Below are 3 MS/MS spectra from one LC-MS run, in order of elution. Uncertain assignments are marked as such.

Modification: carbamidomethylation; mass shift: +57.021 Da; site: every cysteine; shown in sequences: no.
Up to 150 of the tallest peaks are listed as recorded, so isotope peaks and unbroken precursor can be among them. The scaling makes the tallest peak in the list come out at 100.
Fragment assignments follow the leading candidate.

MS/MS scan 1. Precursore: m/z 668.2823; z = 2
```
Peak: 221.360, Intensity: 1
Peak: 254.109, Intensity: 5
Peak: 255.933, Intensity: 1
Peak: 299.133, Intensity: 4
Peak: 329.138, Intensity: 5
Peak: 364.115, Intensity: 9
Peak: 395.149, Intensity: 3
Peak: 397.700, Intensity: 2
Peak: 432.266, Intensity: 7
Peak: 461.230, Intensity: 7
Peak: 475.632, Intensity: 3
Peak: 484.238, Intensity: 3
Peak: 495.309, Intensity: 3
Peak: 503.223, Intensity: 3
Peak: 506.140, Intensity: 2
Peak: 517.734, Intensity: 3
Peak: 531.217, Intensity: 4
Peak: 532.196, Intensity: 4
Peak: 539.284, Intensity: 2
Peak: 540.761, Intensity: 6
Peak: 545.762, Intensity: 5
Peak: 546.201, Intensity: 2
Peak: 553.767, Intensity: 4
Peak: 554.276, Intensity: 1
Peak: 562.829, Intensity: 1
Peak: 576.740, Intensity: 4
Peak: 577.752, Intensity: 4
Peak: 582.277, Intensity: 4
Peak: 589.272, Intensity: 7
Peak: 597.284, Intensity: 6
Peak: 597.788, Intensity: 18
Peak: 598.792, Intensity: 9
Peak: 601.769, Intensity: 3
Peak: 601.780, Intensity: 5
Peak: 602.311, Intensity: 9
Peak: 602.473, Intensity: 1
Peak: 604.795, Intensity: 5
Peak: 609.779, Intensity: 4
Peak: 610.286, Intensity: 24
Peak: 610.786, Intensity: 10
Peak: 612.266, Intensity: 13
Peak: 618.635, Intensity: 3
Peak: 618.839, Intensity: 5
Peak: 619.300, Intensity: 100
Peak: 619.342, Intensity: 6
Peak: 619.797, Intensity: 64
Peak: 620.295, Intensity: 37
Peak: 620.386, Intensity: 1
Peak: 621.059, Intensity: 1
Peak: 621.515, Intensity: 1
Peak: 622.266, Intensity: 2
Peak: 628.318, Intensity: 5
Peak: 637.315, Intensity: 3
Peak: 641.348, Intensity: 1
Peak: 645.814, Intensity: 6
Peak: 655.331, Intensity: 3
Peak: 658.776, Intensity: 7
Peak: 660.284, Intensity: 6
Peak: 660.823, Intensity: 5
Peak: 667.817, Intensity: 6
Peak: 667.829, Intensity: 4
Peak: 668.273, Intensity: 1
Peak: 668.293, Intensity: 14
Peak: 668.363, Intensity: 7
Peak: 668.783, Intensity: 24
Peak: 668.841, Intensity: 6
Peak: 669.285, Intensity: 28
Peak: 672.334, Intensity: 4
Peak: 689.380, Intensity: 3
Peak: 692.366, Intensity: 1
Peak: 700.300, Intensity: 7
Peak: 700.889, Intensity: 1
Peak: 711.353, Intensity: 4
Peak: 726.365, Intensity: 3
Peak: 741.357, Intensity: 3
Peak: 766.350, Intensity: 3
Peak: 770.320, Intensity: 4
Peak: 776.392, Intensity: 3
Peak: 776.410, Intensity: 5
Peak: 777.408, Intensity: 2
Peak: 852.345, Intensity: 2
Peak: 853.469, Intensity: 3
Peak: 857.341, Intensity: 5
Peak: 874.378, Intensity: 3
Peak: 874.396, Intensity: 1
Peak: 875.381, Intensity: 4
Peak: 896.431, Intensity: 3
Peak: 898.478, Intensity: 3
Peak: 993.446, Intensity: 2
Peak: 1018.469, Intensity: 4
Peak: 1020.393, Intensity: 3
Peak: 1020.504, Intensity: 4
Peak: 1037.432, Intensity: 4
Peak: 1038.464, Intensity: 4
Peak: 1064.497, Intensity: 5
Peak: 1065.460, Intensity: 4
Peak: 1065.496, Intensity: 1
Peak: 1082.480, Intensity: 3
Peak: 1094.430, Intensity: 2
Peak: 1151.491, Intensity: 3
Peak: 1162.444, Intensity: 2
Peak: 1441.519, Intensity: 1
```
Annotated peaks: 619.300 = precursor-H3PO4++, 619.797 = precursor-H3PO4++ M+1, 620.295 = precursor-H3PO4++ M+2, 700.300 = y5, 432.266 = y3, 857.341 = y7-NH3, 1037.432 = y8, 299.133 = b3, 531.217 = b5-H2O, 532.196 = b5-NH3, 875.381 = y7 M+1, 770.320 = y6-NH3, 874.378 = y7, 1020.393 = y8-NH3, 1151.491 = y9, 776.392 = y7-H3PO4, 689.380 = y6-H3PO4
Peptide candidates:
1. [Acetyl]-AANYSSTS[Phospho]TRR, 0.70
2. [Acetyl]-AANYSST[Phospho]STRR, 0.15
3. [Acetyl]-AANYSSTST[Phospho]RR, 0.10
4. [Acetyl]-AANYSS[Phospho]TSTRR, 0.05
These differ only in where the modification sits.

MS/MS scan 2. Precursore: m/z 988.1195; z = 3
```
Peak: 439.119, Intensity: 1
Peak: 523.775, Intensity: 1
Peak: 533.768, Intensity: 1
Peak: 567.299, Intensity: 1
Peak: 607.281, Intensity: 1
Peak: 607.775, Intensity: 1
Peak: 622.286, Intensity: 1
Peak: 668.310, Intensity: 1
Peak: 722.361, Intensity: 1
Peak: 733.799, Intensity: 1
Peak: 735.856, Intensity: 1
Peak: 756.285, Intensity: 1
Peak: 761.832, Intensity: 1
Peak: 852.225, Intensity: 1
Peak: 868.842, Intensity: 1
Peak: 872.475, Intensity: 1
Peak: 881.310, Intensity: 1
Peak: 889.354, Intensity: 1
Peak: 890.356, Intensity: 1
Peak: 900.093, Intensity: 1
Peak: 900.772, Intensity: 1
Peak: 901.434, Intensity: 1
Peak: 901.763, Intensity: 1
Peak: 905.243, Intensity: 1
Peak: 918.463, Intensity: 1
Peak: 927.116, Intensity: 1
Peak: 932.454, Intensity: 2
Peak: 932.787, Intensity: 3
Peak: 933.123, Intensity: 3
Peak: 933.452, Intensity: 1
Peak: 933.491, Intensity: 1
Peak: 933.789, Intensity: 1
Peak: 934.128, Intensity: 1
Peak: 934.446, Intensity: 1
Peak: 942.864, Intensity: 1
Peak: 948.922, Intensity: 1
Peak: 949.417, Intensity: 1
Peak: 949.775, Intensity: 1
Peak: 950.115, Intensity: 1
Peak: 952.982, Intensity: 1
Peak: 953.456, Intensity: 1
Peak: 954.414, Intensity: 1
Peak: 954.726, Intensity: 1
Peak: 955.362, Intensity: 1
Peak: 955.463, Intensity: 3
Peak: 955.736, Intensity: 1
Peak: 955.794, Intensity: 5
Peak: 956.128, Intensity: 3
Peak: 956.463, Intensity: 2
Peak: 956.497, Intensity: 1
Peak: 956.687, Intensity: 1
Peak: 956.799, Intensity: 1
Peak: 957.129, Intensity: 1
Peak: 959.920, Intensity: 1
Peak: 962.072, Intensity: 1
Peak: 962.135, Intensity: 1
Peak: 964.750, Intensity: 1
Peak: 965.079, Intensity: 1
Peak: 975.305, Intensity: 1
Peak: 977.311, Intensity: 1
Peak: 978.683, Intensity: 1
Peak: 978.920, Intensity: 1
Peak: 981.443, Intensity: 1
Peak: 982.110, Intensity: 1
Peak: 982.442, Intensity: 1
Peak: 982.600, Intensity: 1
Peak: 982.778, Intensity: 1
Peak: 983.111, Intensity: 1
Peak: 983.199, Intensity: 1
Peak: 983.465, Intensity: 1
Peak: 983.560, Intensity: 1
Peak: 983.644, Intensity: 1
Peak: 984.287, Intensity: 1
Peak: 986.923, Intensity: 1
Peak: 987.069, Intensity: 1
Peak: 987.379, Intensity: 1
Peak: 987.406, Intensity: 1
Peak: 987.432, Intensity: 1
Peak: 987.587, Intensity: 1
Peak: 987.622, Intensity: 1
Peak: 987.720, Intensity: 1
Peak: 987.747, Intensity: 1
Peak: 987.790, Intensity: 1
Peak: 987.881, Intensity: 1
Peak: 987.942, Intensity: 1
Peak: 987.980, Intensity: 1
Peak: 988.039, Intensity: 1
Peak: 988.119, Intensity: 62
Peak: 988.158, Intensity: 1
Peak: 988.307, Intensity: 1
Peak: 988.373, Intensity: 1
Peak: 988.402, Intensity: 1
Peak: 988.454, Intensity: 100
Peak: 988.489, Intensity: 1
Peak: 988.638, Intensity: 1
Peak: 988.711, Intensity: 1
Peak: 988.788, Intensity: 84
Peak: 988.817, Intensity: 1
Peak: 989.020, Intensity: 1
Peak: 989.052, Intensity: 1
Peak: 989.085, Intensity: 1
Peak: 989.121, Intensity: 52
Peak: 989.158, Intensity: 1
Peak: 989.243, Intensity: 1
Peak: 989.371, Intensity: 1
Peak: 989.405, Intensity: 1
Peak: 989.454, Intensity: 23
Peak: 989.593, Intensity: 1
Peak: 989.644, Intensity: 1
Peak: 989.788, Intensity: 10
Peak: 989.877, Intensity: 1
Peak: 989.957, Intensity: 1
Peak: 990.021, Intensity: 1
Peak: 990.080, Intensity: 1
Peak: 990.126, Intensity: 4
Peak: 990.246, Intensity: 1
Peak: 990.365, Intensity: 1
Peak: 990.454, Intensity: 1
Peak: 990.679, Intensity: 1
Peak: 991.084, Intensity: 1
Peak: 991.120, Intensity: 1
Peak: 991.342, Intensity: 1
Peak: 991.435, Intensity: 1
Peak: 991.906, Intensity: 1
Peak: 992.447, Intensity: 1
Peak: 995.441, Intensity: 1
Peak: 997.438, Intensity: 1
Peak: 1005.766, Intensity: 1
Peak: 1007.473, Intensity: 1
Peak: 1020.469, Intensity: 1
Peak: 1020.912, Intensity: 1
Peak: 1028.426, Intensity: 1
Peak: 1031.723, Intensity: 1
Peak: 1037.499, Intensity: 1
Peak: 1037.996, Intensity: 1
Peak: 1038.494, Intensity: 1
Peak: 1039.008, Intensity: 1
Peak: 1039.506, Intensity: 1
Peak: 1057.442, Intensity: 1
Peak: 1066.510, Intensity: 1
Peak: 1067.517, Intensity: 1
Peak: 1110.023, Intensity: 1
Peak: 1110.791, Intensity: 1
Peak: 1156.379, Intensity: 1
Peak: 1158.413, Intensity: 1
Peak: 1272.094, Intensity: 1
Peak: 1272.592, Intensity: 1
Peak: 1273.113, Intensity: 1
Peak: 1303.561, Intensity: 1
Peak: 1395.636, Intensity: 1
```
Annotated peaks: 988.119 = precursor+++, 955.794 = precursor-H3PO4+++ M+1, 932.787 = y25+++ M+1, 956.128 = precursor-H3PO4+++ M+2, 933.123 = y25+++ M+2, 955.463 = precursor-H3PO4+++, 932.454 = y25+++, 956.463 = precursor-H3PO4+++ M+3, 933.452 = y25+++ M+3, 889.354 = b7, 1037.996 = y19++ M+1, 1037.499 = y19++, 890.356 = b7 M+1, 949.417 = b16++ M+1, 982.110 = precursor-H2O+++, 983.111 = precursor-H2O+++ M+3, 607.281 = b10++, 982.778 = precursor-H2O+++ M+2, 1038.494 = y19++ M+2, 953.456 = y17++, 1057.442 = b9, 982.442 = precursor-H2O+++ M+1, 948.922 = b16++, 997.438 = b17++, 1066.510 = y10, 1110.023 = b20-H3PO4++, 1395.636 = y13
Peptide candidates:
1. S[Phospho]PRPQQDPARPQEPTMPPPETPSEGR, 0.90
Modified residues: phosphorylation on S1
Share of listed intensity explained: 23%

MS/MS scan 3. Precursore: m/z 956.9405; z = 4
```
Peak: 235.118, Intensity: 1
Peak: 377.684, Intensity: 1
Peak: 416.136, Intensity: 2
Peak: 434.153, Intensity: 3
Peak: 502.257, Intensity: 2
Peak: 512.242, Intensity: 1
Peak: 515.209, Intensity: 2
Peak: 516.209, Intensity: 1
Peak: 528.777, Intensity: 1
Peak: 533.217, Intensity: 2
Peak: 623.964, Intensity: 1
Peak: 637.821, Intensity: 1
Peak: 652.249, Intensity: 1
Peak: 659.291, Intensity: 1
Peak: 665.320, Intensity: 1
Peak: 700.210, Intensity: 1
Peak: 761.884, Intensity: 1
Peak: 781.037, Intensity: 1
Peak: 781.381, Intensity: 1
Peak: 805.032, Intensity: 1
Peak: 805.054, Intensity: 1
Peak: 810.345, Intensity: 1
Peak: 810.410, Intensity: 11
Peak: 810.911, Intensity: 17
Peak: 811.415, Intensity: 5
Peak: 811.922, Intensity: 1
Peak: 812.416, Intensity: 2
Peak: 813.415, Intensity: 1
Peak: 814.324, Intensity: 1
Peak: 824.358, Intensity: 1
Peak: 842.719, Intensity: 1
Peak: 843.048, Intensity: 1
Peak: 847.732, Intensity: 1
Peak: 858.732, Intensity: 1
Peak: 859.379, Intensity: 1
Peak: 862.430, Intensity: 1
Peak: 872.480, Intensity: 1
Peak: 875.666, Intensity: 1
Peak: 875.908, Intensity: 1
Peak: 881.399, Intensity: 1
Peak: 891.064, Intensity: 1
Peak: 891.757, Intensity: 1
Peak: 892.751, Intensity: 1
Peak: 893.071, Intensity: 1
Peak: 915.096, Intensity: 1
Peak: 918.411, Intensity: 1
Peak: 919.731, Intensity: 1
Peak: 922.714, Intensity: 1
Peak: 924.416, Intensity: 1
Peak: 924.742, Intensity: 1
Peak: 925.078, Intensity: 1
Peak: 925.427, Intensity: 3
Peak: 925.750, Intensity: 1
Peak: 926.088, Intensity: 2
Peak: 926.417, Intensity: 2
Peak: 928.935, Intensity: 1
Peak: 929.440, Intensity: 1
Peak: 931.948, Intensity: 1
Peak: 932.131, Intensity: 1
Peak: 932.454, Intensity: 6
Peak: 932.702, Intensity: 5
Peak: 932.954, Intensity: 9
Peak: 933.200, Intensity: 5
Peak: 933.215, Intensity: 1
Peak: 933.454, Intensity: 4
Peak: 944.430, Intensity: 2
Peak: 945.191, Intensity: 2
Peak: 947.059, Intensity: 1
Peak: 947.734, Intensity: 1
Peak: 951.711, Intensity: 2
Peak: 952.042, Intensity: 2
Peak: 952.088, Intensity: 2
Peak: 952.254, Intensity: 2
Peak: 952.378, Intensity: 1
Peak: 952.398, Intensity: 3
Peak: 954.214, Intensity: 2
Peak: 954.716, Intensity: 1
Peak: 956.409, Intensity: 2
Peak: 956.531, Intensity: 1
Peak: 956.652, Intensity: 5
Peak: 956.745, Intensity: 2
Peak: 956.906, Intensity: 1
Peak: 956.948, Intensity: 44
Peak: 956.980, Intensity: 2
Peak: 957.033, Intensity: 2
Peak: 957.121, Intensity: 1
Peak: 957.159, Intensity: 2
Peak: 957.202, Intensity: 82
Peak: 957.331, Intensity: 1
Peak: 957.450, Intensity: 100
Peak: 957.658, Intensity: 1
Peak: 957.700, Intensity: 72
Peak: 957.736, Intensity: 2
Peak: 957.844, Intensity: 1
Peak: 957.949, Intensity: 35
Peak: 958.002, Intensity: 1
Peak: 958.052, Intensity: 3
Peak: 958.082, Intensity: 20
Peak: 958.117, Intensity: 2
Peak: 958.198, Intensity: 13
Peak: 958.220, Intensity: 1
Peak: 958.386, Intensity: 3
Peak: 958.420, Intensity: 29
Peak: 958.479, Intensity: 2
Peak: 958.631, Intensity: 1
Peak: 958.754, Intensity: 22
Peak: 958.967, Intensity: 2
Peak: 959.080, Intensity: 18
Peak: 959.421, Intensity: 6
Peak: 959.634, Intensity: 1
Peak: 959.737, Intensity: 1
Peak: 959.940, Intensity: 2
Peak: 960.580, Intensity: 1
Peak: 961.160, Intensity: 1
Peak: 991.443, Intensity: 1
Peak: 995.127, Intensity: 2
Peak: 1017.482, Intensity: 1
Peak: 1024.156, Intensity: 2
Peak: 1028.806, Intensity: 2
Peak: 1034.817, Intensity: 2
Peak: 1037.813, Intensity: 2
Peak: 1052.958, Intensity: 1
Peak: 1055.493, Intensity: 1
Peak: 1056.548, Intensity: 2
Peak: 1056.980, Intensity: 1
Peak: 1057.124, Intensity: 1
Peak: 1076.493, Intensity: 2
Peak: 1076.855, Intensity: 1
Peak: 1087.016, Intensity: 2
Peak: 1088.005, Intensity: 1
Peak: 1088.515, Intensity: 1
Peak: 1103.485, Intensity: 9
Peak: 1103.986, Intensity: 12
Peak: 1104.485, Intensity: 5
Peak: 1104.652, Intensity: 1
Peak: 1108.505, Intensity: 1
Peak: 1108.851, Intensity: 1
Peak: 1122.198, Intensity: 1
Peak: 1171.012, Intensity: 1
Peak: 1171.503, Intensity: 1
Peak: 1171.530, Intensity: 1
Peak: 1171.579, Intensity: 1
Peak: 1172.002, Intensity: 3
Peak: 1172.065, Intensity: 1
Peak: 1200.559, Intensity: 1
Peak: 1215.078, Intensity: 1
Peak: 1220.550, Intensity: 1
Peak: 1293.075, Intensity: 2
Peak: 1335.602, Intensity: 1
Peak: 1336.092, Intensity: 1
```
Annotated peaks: 956.948 = precursor++++, 810.911 = y15++ M+1, 1103.986 = b22++ M+1, 810.410 = y15++, 1103.485 = b22++, 932.954 = precursor-H3PO4++++ M+2, 932.454 = precursor-H3PO4++++, 1104.485 = b22++ M+2, 811.415 = y15++ M+2, 932.702 = precursor-H3PO4++++ M+1, 933.200 = precursor-H3PO4++++ M+3, 502.257 = y4, 1076.493 = b11-NH3, 1056.548 = y10, 1034.817 = y30+++, 811.922 = y15++ M+3, 928.935 = b19-H2O++, 929.440 = b19-H2O++ M+1, 528.777 = y10++, 1108.505 = b33+++, 761.884 = y14++, 1171.530 = b24-H3PO4++, 512.242 = b6-H3PO4
Peptide candidates:
1. NIS[Phospho]AGSLGSLLGHHHGQGAESDPHVTEPLMGGVPETR, 0.20
2. NISAGSLGSLLGHHHGQGAES[Phospho]DPHVTEPLMGGVPETR, 0.15
3. NISAGS[Phospho]LGSLLGHHHGQGAESDPHVTEPLMGGVPETR, 0.10
4. NISAGSLGS[Phospho]LLGHHHGQGAESDPHVTEPLMGGVPETR, 0.10
These differ only in where the modification sits.

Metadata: The sample originates from Homo sapiens. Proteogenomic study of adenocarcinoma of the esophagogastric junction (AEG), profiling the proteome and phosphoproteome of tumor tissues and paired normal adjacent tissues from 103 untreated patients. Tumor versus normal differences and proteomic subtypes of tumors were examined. Proteolysis was carried out with trypsin. Instrument used: autoflex.